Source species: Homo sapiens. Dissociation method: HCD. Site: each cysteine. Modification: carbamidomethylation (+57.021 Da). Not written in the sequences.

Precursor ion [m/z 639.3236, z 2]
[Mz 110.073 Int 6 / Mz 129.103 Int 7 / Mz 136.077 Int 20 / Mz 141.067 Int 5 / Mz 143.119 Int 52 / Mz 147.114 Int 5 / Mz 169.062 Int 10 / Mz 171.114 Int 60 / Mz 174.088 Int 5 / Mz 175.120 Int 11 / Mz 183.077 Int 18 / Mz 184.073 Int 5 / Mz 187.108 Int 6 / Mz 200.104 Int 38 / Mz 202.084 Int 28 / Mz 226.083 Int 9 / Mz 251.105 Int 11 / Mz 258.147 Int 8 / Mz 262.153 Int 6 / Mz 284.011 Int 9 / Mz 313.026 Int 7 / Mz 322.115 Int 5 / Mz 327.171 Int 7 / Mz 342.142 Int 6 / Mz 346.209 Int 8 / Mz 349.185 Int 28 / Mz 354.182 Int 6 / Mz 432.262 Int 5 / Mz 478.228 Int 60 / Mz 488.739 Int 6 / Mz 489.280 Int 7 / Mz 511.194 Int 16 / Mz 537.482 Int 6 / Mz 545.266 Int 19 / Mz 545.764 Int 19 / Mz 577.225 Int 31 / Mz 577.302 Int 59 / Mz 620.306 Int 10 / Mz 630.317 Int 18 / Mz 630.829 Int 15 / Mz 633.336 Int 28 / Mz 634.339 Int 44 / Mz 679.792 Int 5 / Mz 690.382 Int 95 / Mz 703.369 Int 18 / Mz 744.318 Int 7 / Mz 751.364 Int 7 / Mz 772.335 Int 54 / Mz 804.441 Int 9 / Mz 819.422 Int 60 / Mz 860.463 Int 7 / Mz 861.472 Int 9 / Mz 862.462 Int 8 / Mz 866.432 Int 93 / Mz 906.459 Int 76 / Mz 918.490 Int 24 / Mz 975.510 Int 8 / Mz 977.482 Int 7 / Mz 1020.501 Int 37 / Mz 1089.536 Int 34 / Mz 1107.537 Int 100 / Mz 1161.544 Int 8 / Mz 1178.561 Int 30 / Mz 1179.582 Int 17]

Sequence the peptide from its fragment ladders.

In neutral form, the 2+ precursor at m/z 639.3236 has a mass of 1276.633 Da.

y ladder (C-terminus first), start = water + proton (19.018):
y1 175.120: +156.102 = R
y2 262.153: +87.033 = S
y3 349.185: +87.032 = S
y4 478.228: +129.043 = a mass that would fit E
y5 577.302: +99.074 = V
y6 690.382: +113.080 = L/I
y7 819.422: +129.040 = E
y8 906.459: +87.037 = S
y9 1020.501: +114.042 = N
y10 1107.537: +87.036 = S
y11 1178.561: +71.024 = A
Going from the last y ion to the whole peptide (MH+): 99.08 = V

b ions, from the N-terminus, starting at a proton (1.007):
b2 171.114: +170.107 = a gap that may be A + V, or G + L/I (this step gives no order)
b3 258.147: +87.033 = S

Putting the steps together: VASNSELV[129.043 Da]SSR. This is not a full sequence. Each L may be isoleucine.

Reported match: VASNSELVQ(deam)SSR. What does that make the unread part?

- Q(deam): calculated 129.043, observed 129.043
The whole peptide comes to 1276.626 Da, against 1276.633 measured.

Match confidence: 0.99
Explained peaks: y10 (1107.537) | y6 (690.382) | y8 (906.459) | b2 (171.114) | y4 (478.228) | y7 (819.422) | y5 (577.302) | a2 (143.119) | y9 (1020.501) | y11 (1178.561) | y3 (349.185) | internal-SN (202.084) | y10-NH3++ (545.764) | y10-H2O++ (545.266) | prec-H2O++ (630.317) | y1 (175.120) | y11-NH3 (1161.544) | b3 (258.147) | y2 (262.153) | b4-H2O (354.182) | internal-SN-CO (174.088) | internal-SN-H2O (184.073)